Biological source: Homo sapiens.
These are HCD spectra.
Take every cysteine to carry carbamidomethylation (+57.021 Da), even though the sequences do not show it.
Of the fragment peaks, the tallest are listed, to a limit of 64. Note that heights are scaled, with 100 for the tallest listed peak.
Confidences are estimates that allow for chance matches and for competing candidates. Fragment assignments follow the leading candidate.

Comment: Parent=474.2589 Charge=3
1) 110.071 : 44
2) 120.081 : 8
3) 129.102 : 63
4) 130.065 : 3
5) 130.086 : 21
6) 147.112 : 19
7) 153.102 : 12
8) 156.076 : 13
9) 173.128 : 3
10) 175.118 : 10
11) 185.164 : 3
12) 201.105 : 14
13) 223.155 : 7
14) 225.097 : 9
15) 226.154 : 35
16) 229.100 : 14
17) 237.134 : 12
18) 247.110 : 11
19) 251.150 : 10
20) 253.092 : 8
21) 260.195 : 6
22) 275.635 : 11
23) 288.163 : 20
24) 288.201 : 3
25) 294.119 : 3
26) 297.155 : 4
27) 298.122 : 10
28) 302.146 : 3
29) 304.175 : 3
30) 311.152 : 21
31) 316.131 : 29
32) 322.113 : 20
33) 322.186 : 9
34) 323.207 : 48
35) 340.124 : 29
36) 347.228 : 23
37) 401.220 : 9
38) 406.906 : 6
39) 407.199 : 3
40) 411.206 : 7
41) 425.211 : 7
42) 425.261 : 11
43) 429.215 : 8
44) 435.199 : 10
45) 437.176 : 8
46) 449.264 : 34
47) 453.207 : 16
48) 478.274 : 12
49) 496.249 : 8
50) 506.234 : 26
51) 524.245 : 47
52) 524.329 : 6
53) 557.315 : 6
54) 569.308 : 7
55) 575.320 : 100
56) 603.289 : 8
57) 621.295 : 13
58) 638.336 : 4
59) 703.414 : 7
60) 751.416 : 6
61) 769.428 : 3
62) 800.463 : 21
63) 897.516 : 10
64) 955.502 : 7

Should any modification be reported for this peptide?
Yes, record deamidation on N2.

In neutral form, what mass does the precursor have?
The expression (m/z − 1.00728) × 3 evaluates to 1419.755 Da.

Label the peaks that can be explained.
147.112 y1 +K, 260.195 y2 +L, 347.228 y3 +S, 575.320 y5 +PM, 288.163 y5++, 703.414 y6 +K, 800.463 y7 +P, 897.516 y8 +P, 449.264 y8++, 406.906 y11+++ +HLA, 340.124 b3 +SN(+0.98)H, 453.207 b4 +L, 524.245 b5 +A, 621.295 b6 +P, 311.152 b6++, 129.102 y1-H2O, 130.086 y1-NH3, 557.315 y5-H2O, 322.113 b3-H2O, 435.199 b4-H2O, 506.234 b5-H2O, 603.289 b6-H2O, 302.146 b6-H2O++, 425.211 a4, 496.249 a5, 201.105 internal PM-CO, 223.155 internal HL-CO, 225.097 internal N(+0.98)H-CO, 226.154 internal PK, 229.100 internal PM, 251.150 internal HL, 253.092 internal N(+0.98)H, 298.122 internal PMS-H2O, 316.131 internal PMS, 322.186 internal HLA, 323.207 internal PPK, 429.215 internal PMSL, 110.071 H immonium

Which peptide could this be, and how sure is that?
SN(+0.98)HLAPPKPMSLK
How sure: very high, 99%